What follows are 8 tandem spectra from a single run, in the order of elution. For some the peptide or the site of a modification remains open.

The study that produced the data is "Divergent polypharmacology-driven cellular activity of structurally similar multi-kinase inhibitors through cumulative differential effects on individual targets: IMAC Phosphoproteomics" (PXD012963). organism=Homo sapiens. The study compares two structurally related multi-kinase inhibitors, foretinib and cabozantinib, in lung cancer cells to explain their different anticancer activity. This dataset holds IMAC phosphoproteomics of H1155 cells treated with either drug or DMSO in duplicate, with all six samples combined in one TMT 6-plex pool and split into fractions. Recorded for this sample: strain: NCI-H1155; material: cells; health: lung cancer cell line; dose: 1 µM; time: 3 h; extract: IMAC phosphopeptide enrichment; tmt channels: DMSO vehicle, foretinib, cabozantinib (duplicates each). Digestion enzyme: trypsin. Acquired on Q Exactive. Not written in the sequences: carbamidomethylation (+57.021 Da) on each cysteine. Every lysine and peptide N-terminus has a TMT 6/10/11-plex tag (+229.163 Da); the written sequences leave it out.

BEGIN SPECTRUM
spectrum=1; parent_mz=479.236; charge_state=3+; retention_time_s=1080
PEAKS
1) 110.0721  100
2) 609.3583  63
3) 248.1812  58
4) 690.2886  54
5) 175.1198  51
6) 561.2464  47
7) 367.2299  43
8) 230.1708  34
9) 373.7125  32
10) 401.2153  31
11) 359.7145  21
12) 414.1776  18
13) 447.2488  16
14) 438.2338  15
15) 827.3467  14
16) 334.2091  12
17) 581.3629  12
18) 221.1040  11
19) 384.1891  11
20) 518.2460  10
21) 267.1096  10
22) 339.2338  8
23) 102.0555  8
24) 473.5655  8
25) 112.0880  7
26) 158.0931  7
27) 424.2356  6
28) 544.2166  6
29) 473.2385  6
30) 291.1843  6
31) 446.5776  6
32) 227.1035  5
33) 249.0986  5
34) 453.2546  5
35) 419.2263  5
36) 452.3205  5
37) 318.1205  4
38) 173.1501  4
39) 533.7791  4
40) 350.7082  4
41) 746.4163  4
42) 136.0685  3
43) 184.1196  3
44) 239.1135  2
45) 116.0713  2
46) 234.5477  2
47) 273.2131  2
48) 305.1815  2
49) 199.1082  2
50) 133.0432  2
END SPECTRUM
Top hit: HLEHECPER (prob. 99%)
Modified residues: only the fixed ones
Calculated monoisotopic mass: 1434.6877 Da
Cleavages seen: 6 of 8
Protein: TNF receptor-associated factor 2 (TRAF2, Q12933)
Protein positions: 151-159
Stretches of unproven order: L2-E3, P7-E8
Explained peaks: 102.0555 [imm(E)], 110.0721 [imm(H)], 112.0880 [imm(R-NH3)], 133.0432 [imm(C(cam))], 158.0931 [y1-NH3], 175.1198 [y1], 184.1196 [b1^2], 199.1082 [int. PE-CO], 227.1035 [int. PE], 230.1708 [tag ion], 239.1135 [int. EH-CO], 249.0986 [int. EH-H2O], 267.1096 [int. EH], 305.1815 [b3^2], 339.2338 [a1], 367.2299 [b1], 373.7125 [b4^2], 384.1891 [y3-NH3], 401.2153 [y3], 414.1776 [y6^2], 438.2338 [b5^2], 452.3205 [a2], 473.2385 [precursor-H2O^3], 473.5655 [precursor-NH3^3], 518.2460 [b6^2], 544.2166 [y4-NH3], 561.2464 [y4], 581.3629 [a3], 609.3583 [b3], 690.2886 [y5], 746.4163 [b4], 827.3467 [y6]

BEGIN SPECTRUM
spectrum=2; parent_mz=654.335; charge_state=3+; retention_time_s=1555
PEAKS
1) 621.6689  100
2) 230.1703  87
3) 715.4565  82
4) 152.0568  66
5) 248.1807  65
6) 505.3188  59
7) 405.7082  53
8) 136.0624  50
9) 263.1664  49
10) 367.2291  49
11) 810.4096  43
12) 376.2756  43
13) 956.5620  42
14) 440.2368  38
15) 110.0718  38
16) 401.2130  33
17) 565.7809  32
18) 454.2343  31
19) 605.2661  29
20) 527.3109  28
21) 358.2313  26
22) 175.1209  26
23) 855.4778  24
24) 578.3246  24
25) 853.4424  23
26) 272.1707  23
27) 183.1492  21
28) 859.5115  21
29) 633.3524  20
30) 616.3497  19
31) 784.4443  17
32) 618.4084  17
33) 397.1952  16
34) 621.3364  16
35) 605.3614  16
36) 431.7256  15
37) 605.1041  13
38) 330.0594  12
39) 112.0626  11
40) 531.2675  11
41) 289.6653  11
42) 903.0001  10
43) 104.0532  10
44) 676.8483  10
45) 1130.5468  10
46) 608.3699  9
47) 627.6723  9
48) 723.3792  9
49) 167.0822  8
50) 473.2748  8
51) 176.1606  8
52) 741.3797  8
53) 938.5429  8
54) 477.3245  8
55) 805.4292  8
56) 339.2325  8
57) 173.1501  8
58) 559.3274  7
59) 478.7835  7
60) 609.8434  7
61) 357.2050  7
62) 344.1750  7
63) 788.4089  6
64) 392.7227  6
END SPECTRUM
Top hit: HPNYS[Phospho]PPGSPIEK (prob. 99%)
Modified residues: phosphorylation on S5
Calculated monoisotopic mass: 1959.9861 Da
Cleavages seen: 9 of 12
Protein: Zinc finger transcription factor Trps1 (TRPS1, Q9UHF7)
Protein positions: 1077-1089
Stretches of unproven order: P2-N3, Y4-S5, G8-S9
Explained peaks: 110.0718 [imm(H)], 230.1703 [tag ion], 289.6653 [b3^2], 339.2325 [a1], 358.2313 [y4^2], 367.2291 [b1], 376.2756 [y1], 405.7082 [b5-H3PO4^2], 454.2343 [b6-H3PO4^2], 478.7835 [y7^2], 505.3188 [y2], 527.3109 [y8^2], 531.2675 [b8-H3PO4^2], 578.3246 [b3], 618.4084 [y3], 715.4565 [y4], 723.3792 [b4-H2O], 810.4096 [b5-H3PO4], 859.5115 [y6], 938.5429 [y7-H2O], 956.5620 [y7]

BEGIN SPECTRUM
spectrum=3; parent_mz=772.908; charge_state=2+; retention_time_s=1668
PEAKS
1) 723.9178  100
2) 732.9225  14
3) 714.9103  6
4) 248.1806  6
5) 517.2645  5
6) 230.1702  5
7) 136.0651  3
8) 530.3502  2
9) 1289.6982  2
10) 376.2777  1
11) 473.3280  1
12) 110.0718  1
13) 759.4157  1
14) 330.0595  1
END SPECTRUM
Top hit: SMS[Phospho]PFRGPK (prob. 65%); alternatively S[Phospho]MSPFRGPK (prob. 30%)
Protein: Membrane-associated tyrosine- and threonine-specific cdc2-inhibitory kinase (PKMYT1, Q99640)
Protein positions: 141-149
Explained peaks for the first candidate: 230.1702 [tag ion], 376.2777 [y1], 473.3280 [y2], 517.2645 [b3-H3PO4], 530.3502 [y3], 723.9178 [precursor-H3PO4^2]

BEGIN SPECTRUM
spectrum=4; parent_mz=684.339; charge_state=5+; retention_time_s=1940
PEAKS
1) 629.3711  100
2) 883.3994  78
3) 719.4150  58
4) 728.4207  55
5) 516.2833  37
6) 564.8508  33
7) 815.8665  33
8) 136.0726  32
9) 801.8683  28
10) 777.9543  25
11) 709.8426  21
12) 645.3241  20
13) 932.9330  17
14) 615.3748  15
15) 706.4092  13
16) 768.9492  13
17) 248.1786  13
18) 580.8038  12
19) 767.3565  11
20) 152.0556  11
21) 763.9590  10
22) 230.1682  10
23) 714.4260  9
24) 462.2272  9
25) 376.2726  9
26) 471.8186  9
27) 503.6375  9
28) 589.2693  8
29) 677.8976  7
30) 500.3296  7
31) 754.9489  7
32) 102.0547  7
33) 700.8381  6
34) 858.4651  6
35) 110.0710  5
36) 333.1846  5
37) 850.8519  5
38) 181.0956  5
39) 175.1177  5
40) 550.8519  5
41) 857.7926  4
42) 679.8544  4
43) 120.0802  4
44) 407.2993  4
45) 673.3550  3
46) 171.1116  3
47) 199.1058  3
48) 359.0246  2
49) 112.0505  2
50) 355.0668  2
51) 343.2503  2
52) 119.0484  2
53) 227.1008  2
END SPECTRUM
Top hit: LLKEGEEPTVYS[Phospho]DEEEPKDESAR (prob. 90%)
Modified residues: phosphorylation on S12
Calculated monoisotopic mass: 3416.6845 Da
Cleavages seen: 18 of 22
Protein: Membrane-associated progesterone receptor component 1 (PGRMC1, O00264)
Protein positions: 170-192
Stretches of unproven order: L2-K3, P17-D19, S21-A22
Explained peaks: 102.0547 [imm(E)], 136.0726 [imm(Y)], 171.1116 [int. PT-CO], 175.1177 [y1], 181.0956 [int. PT-H2O], 199.1058 [int. PT], 227.1008 [int. EP], 230.1682 [tag ion], 333.1846 [y3], 343.2503 [b1], 407.2993 [b3^2], 462.2272 [y4], 471.8186 [b4^2], 500.3296 [b5^2], 516.2833 [y7^2], 564.8508 [b6^2], 580.8038 [y8^2], 629.3711 [b7^2], 645.3241 [y9^2], 677.8976 [b8^2], 700.8381 [y10-H2O^2], 709.8426 [y10^2], 719.4150 [b9-H2O^2], 728.4207 [b9^2], 767.3565 [y11^2], 768.9492 [b10-H2O^2], 777.9543 [b10^2], 801.8683 [y12-H3PO4^2], 850.8519 [y12^2], 883.3994 [y13-H3PO4^2], 932.9330 [y14-H3PO4^2]

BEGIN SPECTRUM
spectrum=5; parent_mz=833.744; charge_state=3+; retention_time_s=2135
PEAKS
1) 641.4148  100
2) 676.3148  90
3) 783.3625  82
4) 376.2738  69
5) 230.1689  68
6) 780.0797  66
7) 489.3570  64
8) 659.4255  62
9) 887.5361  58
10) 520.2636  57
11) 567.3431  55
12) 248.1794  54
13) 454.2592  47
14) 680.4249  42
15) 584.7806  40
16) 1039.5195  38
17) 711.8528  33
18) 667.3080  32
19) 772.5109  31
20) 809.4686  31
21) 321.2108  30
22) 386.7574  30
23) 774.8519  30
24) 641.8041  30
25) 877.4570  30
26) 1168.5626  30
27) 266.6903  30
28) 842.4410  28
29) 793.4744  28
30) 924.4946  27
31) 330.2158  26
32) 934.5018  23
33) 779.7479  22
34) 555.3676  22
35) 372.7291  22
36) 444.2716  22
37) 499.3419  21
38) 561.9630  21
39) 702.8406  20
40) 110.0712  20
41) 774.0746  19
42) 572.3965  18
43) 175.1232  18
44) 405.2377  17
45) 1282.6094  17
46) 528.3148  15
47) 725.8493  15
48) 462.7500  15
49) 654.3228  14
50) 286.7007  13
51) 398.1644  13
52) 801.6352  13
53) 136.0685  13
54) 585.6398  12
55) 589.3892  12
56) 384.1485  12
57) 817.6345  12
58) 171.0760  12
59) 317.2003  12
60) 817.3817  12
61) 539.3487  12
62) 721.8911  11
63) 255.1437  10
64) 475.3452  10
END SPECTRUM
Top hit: SHILEDDENS[Phospho]VDISM[Oxidation]LK (prob. 99%)
Modified residues: phosphorylation on S10 and oxidation on M15
Calculated monoisotopic mass: 2498.2017 Da
Cleavages seen: 11 of 16
Protein: WD repeat and HMG-box DNA-binding protein 1 (WDHD1, O75717)
Protein positions: 374-390
Stretches of unproven order: S10-M15
Explained peaks: 110.0712 [imm(H)], 230.1689 [tag ion], 317.2003 [b1], 376.2738 [y1], 405.2377 [b5^2], 454.2592 [b2], 462.7500 [b6^2], 489.3570 [y2], 520.2636 [b7^2], 539.3487 [a3], 567.3431 [b3], 572.3965 [y3-CH4SO], 584.7806 [b8^2], 641.8041 [b9^2], 659.4255 [y4-CH4SO], 676.3148 [b10-H3PO4^2], 680.4249 [b4], 725.8493 [b11-H3PO4^2], 772.5109 [y5-CH4SO], 783.3625 [b12-H3PO4^2], 809.4686 [b5], 887.5361 [y6-CH4SO], 924.4946 [b6], 934.5018 [y6-NH3], 1039.5195 [b7], 1168.5626 [b8], 1282.6094 [b9]

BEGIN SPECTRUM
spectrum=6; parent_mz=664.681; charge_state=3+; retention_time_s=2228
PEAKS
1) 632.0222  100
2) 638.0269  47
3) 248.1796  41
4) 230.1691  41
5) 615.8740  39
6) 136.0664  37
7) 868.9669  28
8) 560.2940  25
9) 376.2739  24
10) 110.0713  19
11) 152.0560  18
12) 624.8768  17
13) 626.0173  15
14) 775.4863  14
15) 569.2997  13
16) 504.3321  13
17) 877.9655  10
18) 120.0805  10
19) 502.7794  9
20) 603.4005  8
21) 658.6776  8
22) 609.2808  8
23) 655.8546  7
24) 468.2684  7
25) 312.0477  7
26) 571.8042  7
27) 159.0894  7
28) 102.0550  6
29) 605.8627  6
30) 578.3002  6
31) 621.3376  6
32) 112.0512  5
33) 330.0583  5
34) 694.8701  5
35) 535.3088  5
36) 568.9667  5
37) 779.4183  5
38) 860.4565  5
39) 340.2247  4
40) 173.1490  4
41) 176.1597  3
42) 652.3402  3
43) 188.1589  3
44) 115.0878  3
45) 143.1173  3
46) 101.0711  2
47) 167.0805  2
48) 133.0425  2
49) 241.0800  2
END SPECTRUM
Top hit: ASFLMRS[Phospho]DTAVQK (prob. 99%)
Modified residues: phosphorylation on S7
Calculated monoisotopic mass: 1991.0317 Da
Cleavages seen: 6 of 12
Protein: GRB2-associated-binding protein 2 (GAB2, Q9UQC2)
Protein positions: 217-229
Stretches of unproven order: A1-F3, L4-R6, S7-D8, T9-A10
Explained peaks: 101.0711 [imm(Q)], 120.0805 [imm(F)], 230.1691 [tag ion], 376.2739 [y1], 468.2684 [b6^2], 502.7794 [b7-H3PO4^2], 504.3321 [y2], 535.3088 [b3], 560.2940 [b8-H3PO4^2], 603.4005 [y3], 609.2808 [b8^2], 632.0222 [precursor-H3PO4^3], 658.6776 [precursor-H2O^3], 775.4863 [y5]

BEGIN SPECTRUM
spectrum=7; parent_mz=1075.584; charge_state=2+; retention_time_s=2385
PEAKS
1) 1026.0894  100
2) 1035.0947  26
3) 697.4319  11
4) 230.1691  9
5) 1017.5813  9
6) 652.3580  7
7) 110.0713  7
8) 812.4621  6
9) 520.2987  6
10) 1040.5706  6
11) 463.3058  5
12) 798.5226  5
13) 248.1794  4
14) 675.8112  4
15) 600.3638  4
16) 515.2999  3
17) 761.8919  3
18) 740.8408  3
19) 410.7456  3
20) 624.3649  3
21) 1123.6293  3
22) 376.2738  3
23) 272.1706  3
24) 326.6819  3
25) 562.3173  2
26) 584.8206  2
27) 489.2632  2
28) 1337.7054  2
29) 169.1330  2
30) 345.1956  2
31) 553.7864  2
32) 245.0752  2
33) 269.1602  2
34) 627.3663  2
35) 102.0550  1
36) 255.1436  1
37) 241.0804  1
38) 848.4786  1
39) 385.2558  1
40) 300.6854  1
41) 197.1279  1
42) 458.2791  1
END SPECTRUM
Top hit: QKT[Phospho]VDIDDAQILPR (prob. 90%)
Modified residues: phosphorylation on T3
Calculated monoisotopic mass: 2149.1550 Da
Cleavages seen: 5 of 13
Protein: Ral GTPase-activating protein subunit alpha-1 (RALGAPA1, Q6GYQ0)
Protein positions: 752-765
Stretches of unproven order: Q1-D5, I6-D7, A9-I11, P13-R14
Explained peaks: 230.1691 [tag ion], 255.1436 [y2-NH3], 272.1706 [y2], 385.2558 [y3], 697.4319 [y6], 798.5226 [b3-H3PO4], 812.4621 [y7], 1040.5706 [y9], 1337.7054 [y12-H3PO4]

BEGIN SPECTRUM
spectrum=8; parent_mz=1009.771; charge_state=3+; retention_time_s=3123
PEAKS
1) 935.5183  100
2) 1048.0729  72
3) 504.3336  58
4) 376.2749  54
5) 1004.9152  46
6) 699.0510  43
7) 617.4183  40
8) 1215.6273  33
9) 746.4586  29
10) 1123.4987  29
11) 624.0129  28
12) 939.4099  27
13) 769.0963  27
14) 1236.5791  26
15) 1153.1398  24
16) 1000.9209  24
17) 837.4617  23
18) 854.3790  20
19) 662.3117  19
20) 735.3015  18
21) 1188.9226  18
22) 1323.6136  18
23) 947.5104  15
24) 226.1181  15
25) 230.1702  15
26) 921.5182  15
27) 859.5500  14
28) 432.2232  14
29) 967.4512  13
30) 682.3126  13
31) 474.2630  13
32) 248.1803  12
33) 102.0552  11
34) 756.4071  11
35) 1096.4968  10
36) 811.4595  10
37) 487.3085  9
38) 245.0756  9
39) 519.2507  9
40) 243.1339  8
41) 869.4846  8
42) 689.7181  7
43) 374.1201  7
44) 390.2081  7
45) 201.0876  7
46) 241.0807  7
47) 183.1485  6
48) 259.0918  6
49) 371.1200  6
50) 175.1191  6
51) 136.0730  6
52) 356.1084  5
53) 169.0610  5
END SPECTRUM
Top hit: EYEEDDILAS[Phospho]DDPSSIEQYENTR (prob. 80%); alternatively EY[Phospho]EEDDILASDDPSSIEQYENTR (prob. 10%)
Protein: Trimethylguanosine synthase (TGS1, Q96RS0)
Protein positions: 145-167
Explained peaks for the first candidate: 102.0552 [imm(E)], 136.0730 [imm(Y)], 175.1191 [y1], 230.1702 [tag ion], 390.2081 [y3], 519.2507 [y4], 662.3117 [y11^2], 682.3126 [y5], 939.4099 [y7], 1000.9209 [y17-NH3^2], 1123.4987 [b7], 1236.5791 [b8], 1323.6136 [y11]